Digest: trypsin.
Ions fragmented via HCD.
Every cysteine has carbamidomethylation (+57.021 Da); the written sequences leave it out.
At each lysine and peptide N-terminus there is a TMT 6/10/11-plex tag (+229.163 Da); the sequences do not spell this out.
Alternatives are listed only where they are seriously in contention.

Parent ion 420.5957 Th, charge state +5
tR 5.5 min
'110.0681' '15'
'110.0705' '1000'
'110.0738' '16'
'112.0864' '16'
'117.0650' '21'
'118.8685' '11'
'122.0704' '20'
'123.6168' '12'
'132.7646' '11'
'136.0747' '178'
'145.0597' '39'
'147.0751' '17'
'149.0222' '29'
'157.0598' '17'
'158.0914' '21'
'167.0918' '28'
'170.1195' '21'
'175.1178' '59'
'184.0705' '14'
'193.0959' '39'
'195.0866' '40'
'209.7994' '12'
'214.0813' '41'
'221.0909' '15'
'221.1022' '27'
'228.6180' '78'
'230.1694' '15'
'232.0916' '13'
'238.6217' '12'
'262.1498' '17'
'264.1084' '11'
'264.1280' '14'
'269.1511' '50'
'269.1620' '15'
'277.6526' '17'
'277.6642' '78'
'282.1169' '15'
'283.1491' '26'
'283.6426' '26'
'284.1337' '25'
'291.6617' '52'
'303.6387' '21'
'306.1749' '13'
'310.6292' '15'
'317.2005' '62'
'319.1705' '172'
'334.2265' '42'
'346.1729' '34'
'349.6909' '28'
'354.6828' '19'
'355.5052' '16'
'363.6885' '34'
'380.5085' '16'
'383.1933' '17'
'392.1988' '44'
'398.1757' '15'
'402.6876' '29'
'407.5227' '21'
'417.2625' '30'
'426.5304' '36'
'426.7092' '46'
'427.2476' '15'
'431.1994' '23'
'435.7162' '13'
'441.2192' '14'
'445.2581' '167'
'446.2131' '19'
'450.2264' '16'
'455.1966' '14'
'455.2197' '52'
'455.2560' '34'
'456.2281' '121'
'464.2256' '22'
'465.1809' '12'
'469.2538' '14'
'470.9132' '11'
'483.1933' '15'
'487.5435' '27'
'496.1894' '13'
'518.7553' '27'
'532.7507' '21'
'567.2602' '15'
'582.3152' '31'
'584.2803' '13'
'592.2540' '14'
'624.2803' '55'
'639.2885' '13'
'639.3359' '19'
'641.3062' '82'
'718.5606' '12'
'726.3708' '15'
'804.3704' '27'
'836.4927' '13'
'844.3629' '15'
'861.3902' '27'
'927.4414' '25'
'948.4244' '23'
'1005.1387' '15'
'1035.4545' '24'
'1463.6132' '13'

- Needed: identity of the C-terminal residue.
  Arginine, written R.

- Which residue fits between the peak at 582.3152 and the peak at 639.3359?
  The spacing comes out at 57.0207. That corresponds to glycine (G), residue mass 57.0215.

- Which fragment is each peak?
  m/z 175.1178: y1
m/z 262.1498: y2
m/z 319.1705: y3
m/z 456.2281: y4
m/z 228.6180: y4++
m/z 584.2803: y5
m/z 641.3062: y6
m/z 804.3704: y7
m/z 402.6876: y7++
m/z 861.3902: y8
m/z 431.1994: y8++
m/z 948.4244: y9
m/z 1035.4545: y10
m/z 487.5435: y15+++
m/z 317.2005: b1
m/z 445.2581: b2
m/z 582.3152: b3
m/z 291.6617: b3++
m/z 639.3359: b4
m/z 726.3708: b5
m/z 363.6885: b5++
m/z 392.1988: b6++
m/z 435.7162: b7++
m/z 927.4414: b8
m/z 464.2256: b8++
m/z 532.7507: b9++
m/z 355.5052: b9+++
m/z 158.0914: y1-NH3
m/z 567.2602: y5-NH3
m/z 283.6426: y5-H2O++
m/z 284.1337: y5-NH3++
m/z 624.2803: y6-NH3
m/z 844.3629: y8-NH3
m/z 427.2476: b2-H2O
m/z 283.1491: b3-NH3++
m/z 354.6828: b5-H2O++
m/z 383.1933: b6-H2O++
m/z 426.7092: b7-H2O++
m/z 455.2197: b8-H2O++
m/z 639.2885: b12-H2O++
m/z 417.2625: a2
m/z 117.0650: GS-CO internal
m/z 145.0597: GS internal
m/z 167.0918: HG-CO internal
m/z 193.0959: GY-CO internal
m/z 195.0866: HG internal
m/z 214.0813: SGS-H2O internal
m/z 221.0909: GY internal
m/z 232.0916: SGS internal
m/z 264.1084: HGS-H2O internal
m/z 282.1169: HGS internal
m/z 110.0705: H immonium
m/z 112.0864: R-NH3 immonium
m/z 136.0747: Y immonium
m/z 230.1694: tag ion

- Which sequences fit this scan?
  SQHGSGSGHSSGYGQHGSR
Confidence: 99%

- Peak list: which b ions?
  b1, b2, b3, b4, b5, b6, b7, b8 and b9.

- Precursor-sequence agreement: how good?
  We calculate m/z 420.5978, so the error is -5.1 ppm.

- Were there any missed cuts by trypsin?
  No missed sites.